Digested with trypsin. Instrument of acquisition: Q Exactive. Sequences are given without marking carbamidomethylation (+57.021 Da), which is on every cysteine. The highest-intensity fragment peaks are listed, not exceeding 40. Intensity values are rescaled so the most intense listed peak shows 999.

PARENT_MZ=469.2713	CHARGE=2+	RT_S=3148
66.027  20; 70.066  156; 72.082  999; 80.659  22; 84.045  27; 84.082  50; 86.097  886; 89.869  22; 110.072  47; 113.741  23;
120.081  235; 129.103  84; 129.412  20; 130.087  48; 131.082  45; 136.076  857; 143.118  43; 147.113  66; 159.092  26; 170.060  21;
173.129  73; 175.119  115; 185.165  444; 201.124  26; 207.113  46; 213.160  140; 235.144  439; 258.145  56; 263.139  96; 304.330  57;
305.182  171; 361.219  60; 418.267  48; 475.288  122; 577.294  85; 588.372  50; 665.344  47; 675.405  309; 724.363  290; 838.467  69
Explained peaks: V immonium (72.08), L/I immonium (86.10), Y immonium (136.08), a2 (235.14), y7 (675.41), y3 (305.18), y5 (475.29), b2 (263.14), y1-H2O (129.10), y8 (838.47), y1 (147.11), internal SLG (258.15), y6 (588.37), K-NH3 immonium (84.08), y1-NH3 (130.09), y4 (418.27), y4-NH3++ (201.12)
Peptide call: VYSLGIGTK
P(correct): 0.99
Mods: none
Chemical formula: C43H72N10O13
Monoisotopic mass: 936.5280 Da
Precursor mass error: +0.0 ppm
Bond coverage: 7 of 8
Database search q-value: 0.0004
Measured neutral mass: 936.528 Da